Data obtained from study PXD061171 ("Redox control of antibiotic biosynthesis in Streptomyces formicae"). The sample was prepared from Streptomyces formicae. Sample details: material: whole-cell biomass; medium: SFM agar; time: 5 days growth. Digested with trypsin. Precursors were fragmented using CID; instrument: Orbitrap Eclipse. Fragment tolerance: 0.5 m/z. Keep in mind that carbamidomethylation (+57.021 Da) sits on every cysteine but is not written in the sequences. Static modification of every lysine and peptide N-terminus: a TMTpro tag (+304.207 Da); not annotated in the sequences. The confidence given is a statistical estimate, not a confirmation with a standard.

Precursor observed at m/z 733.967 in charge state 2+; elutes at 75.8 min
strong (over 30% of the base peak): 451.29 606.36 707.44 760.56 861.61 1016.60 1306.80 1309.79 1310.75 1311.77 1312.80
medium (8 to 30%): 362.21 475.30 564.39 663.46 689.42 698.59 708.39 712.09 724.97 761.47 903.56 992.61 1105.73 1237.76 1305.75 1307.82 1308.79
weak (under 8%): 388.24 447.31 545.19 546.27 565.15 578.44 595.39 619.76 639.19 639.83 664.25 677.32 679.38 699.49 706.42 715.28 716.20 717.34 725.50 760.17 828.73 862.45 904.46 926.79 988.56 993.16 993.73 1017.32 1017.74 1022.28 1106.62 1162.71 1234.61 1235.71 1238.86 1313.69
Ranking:
1) GLMTPVIK [confident, 99%]
PTMs: only the fixed ones
Bonds covered: 7 of 7
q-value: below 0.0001
Measured neutral mass: 1465.919 Da
Annotated peaks:
m/z 362.21: b1
m/z 447.31: a2
m/z 451.29: y1
m/z 475.30: b2
m/z 564.39: y2
m/z 578.44: a3
m/z 606.36: b3
m/z 663.46: y3
m/z 679.38: a4
m/z 689.42: b4-H2O
m/z 707.44: b4
m/z 708.39: b4 iso1
m/z 724.97: p-H2O++
m/z 760.56: y4
m/z 761.47: y4 iso1
m/z 861.61: y5
m/z 862.45: y5 iso1
m/z 903.56: b6
m/z 904.46: b6 iso1
m/z 992.61: y6
m/z 1016.60: b7
m/z 1105.73: y7
m/z 1106.62: y7 iso1